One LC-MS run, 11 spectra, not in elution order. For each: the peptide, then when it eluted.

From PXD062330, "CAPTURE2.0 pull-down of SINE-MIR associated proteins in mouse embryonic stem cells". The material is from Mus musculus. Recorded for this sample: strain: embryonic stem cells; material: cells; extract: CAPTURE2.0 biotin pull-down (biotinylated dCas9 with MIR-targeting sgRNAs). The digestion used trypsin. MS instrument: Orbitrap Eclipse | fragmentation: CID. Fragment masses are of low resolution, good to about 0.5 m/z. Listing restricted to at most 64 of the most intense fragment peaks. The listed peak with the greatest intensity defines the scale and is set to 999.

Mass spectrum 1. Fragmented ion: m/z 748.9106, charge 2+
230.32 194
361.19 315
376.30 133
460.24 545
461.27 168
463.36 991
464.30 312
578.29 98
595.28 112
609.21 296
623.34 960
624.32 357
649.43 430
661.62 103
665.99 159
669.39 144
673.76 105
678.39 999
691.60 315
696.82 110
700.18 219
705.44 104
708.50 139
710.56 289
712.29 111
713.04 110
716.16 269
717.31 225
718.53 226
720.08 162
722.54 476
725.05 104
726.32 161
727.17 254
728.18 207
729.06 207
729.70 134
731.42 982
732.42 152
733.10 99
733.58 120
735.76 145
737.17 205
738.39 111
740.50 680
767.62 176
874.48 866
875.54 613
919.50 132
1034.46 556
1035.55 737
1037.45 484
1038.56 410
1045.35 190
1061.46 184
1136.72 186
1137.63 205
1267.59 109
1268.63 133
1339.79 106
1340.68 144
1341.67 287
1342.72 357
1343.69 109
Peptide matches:
- (tmt)-MVYPQADSK(tmt) (near certain)
Marked peaks: 463.36 y2+ | 623.34 b3+ | 874.48 y6+ | 875.54 y6+ iso1 | 1034.46 b7+ | 460.24 b2+ | 1037.45 y7+ | 649.43 y4+ | 624.32 b3+ iso1 | 361.19 b1+ | 464.30 y2+ iso1 | 1136.72 y8+ | 461.27 b2+ iso1 | 376.30 y1+ | 919.50 b6+ | 595.28 a3+ | 578.29 y3+
RT: 37.7 min

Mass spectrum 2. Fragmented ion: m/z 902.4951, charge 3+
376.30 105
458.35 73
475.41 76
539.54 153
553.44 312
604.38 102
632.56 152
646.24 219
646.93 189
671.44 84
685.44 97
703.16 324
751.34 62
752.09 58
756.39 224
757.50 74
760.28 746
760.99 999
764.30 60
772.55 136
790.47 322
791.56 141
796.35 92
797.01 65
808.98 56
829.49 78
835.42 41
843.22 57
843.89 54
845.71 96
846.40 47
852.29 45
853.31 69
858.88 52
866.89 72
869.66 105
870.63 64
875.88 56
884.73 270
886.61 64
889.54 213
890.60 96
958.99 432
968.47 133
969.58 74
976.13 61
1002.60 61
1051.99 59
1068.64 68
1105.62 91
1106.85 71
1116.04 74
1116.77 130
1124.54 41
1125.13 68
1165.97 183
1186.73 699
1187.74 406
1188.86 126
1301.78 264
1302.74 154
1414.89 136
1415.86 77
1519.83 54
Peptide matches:
- (tmt)-IDGAVAPDHWLDPSIVWEVK(tmt) (near certain)
Marked peaks: 760.28 b12++ | 1186.73 y8+ | 958.99 b16++ | 1187.74 y8+ iso1 | 703.16 b11++ | 790.47 y4+ | 553.44 b9++ | 1301.78 y9+ | 756.39 b6+ | 646.24 b10++ | 889.54 y5+ | 1165.97 b19++ | 1302.74 y9+ iso1 | 791.56 y4+ iso1 | 772.55 y4-H2O+ | 1414.89 y10+ | 968.47 b8+ | 869.66 y12++ | 376.30 y1+ | 604.38 y3+ | 685.44 b5+ | 890.60 y5+ iso1 | 1105.62 b9+ | 1415.86 y10+ iso1 | 475.41 y2+ | 757.50 b6+ iso1 | 969.58 b8+ iso1 | 751.34 b12-H2O++ | 1002.60 y6+ | 808.98 b13++ | 1519.83 b12+ | 835.42 b7-H2O+ | 1124.54 y18++
RT: 84.3 min

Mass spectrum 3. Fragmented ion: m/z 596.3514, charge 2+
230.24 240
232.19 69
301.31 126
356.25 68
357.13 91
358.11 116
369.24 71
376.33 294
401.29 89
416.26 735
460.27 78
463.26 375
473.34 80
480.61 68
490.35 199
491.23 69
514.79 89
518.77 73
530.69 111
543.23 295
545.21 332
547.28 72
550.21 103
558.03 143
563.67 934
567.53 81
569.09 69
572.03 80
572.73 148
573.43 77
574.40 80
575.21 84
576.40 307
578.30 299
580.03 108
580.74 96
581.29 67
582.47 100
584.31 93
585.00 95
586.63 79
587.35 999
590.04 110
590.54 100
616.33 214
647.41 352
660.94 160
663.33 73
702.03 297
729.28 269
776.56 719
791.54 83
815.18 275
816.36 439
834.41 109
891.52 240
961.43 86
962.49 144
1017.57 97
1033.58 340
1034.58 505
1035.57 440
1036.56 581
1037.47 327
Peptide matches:
- (tmt)-ADEALSK(tmt) (near certain)
Marked peaks: 587.35 p-H2O++ | 416.26 b2+ | 776.56 y5+ | 816.36 b6+ | 463.26 y2+ | 647.41 y4+ | 545.21 b3+ | 576.40 y3+ | 376.33 y1+ | 729.28 b5+ | 891.52 y6+ | 616.33 b4+ | 301.31 b1+
RT: 28.8 min

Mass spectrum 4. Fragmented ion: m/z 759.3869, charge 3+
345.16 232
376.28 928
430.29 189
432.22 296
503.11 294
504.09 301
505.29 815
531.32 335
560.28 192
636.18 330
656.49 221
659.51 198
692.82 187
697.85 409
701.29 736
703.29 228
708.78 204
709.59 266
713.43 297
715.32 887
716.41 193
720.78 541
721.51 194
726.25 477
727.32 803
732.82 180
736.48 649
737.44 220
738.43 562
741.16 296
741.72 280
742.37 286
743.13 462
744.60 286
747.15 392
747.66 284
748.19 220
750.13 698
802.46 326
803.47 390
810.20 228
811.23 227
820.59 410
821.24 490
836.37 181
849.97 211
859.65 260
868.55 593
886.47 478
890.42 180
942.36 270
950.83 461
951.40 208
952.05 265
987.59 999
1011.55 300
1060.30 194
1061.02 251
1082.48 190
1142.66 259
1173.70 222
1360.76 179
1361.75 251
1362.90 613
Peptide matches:
- (tmt)-SGPPEGGTVATQEAEMEK(tmt) (near certain)
Marked peaks: 376.28 y1+ | 505.29 y2+ | 720.78 b13++ | 821.24 b15++ | 886.47 b16++ | 950.83 b17++ | 636.18 y3+ | 1011.55 b9+ | 656.49 b12++ | 1082.48 b10+ | 836.37 y5+
RT: 37.9 min

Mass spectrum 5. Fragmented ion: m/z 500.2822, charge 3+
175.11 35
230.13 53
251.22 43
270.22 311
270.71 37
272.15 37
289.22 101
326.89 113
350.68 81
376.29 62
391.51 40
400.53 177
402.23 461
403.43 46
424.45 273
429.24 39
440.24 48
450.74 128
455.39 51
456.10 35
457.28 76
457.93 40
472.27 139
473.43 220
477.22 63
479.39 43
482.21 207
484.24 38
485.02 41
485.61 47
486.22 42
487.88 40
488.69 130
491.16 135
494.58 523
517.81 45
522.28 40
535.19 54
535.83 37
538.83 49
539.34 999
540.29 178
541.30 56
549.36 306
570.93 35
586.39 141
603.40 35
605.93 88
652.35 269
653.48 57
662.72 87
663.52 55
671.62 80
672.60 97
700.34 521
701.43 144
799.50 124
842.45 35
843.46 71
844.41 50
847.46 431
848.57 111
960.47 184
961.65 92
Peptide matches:
- (tmt)-ENLNFLHLNR (near certain)
Marked peaks: 539.34 y4+ | 494.58 p-H2O+++ | 700.34 b4+ | 402.23 y3+ | 847.46 b5+ | 270.22 y4++ | 549.36 b7++ | 424.45 b5++ | 652.35 y5+ | 960.47 b6+ | 540.29 y4+ iso1 | 400.53 y6++ | 701.43 b4+ iso1 | 586.39 b3+ | 799.50 y6+ | 326.89 y5++ | 848.57 b5+ iso1 | 289.22 y2+ | 961.65 b6+ iso1 | 605.93 b8++ | 662.72 b9++ | 350.68 b4++ | 457.28 y7++ | 653.48 y5+ iso1 | 403.43 y3+ iso1 | 522.28 y4-NH3+ | 272.15 y2-NH3+ | 570.93 y9++ | 175.11 y1+
RT: 56.5 min

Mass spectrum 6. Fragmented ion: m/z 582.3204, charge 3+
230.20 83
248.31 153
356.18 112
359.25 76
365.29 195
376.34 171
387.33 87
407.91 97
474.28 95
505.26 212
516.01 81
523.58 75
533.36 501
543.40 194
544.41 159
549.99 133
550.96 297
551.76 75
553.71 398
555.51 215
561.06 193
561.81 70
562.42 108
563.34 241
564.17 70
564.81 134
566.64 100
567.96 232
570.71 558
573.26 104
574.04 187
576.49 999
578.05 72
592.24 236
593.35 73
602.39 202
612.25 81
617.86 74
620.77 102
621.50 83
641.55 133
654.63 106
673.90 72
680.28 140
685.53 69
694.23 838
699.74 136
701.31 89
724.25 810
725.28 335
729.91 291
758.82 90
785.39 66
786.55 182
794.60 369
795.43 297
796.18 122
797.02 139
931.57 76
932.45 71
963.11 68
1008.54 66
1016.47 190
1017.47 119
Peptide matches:
- (tmt)-EITQISDHSEK(tmt) (near certain)
Marked peaks: 576.49 p-H2O+++ | 694.23 y10++ | 592.24 y3+ | 505.26 y2+ | 365.29 y4++ | 1016.47 b7+ | 376.34 y1+ | 1017.47 b7+ iso1 | 573.26 b3+ | 620.77 b9++ | 407.91 b5++ | 701.31 b4+ | 931.57 y6+ | 593.35 y3+ iso1
RT: 31.4 min

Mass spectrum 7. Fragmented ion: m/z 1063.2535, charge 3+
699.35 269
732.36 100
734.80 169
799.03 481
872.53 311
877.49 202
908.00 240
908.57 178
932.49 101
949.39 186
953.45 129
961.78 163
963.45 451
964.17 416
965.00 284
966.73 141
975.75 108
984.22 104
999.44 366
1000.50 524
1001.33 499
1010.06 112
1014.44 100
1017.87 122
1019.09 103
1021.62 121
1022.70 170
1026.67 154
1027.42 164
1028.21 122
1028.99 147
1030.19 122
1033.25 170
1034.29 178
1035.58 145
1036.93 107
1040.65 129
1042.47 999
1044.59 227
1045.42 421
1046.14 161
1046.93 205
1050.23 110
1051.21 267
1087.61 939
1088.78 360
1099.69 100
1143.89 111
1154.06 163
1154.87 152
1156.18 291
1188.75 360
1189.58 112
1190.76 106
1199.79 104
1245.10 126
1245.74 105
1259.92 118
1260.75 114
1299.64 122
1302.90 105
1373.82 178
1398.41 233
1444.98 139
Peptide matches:
- (tmt)-QILDWHFANLEFANATPLSTLSLK(tmt) (near certain)
Marked peaks: 1087.61 y8+ | 1000.50 b15++ | 799.03 b11++ | 1188.75 y9+ | 1088.78 y8+ iso1 | 872.53 b12++ | 1156.18 b18++ | 699.35 b4+ | 1051.21 b16++ | 908.00 b13++ | 877.49 y6+ | 1373.82 y11+ | 1245.10 y20++ | 1189.58 y9+ iso1 | 1010.06 y17++ | 1302.90 y21++ | 1199.79 b19++ | 1099.69 b17++
RT: 87.4 min

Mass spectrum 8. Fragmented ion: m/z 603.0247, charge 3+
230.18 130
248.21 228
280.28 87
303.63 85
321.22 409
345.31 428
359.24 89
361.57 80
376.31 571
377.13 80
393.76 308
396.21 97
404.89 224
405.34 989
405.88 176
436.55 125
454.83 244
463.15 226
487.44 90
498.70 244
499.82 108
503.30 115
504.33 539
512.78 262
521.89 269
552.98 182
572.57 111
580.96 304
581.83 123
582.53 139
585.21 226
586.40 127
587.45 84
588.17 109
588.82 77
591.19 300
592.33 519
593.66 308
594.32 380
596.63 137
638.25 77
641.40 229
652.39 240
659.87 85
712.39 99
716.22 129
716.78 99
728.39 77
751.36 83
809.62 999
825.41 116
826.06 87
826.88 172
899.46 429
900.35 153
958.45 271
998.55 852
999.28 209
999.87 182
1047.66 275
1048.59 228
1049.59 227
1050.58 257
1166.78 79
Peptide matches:
- (tmt)-YQAPPIVPAHQK(tmt) (near certain)
Marked peaks: 809.62 y5+ | 405.34 y5++ | 998.55 b7+ | 376.31 y1+ | 504.33 y2+ | 592.33 b3+ | 899.46 b6+ | 345.31 b4++ | 321.22 y3++ | 393.76 b5++ | 454.83 y6++ | 652.39 b10++ | 641.40 y3+ | 900.35 b6+ iso1 | 503.30 b2-H2O+ | 712.39 y4+ | 359.24 y1-NH3+ | 377.13 y1+ iso1 | 1166.78 b9+
RT: 37.1 min

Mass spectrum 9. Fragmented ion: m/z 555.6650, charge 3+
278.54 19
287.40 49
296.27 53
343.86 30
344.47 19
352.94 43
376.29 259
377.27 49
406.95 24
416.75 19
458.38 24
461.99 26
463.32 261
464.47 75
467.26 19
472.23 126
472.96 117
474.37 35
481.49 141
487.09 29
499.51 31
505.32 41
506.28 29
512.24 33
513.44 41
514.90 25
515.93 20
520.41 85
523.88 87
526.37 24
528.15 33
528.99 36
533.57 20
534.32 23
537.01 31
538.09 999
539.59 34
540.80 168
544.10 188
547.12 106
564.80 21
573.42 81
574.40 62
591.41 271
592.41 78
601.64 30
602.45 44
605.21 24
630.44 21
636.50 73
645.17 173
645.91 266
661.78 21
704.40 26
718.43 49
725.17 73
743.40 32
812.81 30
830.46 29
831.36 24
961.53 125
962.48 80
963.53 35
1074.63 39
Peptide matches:
- (tmt)-TWLLSMIQSK(tmt) (near certain)
Marked peaks: 538.09 b7++ | 591.41 y3+ | 463.32 y2+ | 376.29 y1+ | 645.17 b9++ | 481.49 b6++ | 472.23 b6-H2O++ | 961.53 b6+ | 573.42 y3-H2O+ | 962.48 b6+ iso1 | 592.41 y3+ iso1 | 464.47 y2+ iso1 | 377.27 y1+ iso1 | 1074.63 b7+ | 743.40 b4+ | 830.46 b5+ | 461.99 y6++ | 704.40 y4+ | 630.44 b3+
RT: 84.7 min

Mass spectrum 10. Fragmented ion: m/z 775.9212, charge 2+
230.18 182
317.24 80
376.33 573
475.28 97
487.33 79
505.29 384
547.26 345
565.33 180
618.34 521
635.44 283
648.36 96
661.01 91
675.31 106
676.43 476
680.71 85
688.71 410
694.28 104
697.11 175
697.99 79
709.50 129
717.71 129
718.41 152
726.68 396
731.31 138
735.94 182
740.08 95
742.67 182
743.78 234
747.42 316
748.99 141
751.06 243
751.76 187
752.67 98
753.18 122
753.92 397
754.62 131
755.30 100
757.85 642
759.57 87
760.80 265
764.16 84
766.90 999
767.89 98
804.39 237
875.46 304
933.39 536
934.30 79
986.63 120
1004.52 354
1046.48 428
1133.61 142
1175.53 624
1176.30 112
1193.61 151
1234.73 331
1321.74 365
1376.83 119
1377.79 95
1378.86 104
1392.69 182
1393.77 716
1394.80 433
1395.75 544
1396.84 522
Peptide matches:
- (tmt)-STEEQEIEK(tmt) (near certain)
Marked peaks: 766.90 p-H2O++ | 1175.53 b8+ | 376.33 y1+ | 933.39 b6+ | 618.34 y3+ | 676.43 b4+ | 1046.48 b7+ | 505.29 y2+ | 1004.52 y6+ | 547.26 b3+ | 1234.73 y8+ | 747.42 y4+ | 875.46 y5+ | 804.39 b5+ | 1133.61 y7+ | 648.36 a4+ | 317.24 b1+ | 934.30 b6+ iso1 | 487.33 y2-H2O+
RT: 27.1 min

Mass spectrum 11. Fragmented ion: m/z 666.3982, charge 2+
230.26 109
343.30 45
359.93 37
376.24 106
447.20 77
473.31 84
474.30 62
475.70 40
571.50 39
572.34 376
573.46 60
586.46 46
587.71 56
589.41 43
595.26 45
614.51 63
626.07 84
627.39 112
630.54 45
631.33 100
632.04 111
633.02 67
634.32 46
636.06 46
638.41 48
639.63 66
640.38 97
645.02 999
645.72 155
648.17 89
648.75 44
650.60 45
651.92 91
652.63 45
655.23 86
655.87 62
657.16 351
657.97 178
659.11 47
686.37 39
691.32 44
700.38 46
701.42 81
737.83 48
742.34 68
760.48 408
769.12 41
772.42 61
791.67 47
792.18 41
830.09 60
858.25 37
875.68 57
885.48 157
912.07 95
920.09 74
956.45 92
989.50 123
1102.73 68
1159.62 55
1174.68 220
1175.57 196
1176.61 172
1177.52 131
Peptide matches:
- (tmt)-LNDEAIAK(tmt) (near certain)
Marked peaks: 760.48 y5+ | 572.34 b3+ | 657.16 p-H2O++ | 885.48 b6+ | 989.50 y7+ | 376.24 y1+ | 631.33 y4+ | 956.45 b7+ | 701.42 b4+ | 447.20 y2+ | 742.34 y5-H2O+ | 772.42 b5+ | 573.46 b3+ iso1 | 343.30 b1+
RT: 39.8 min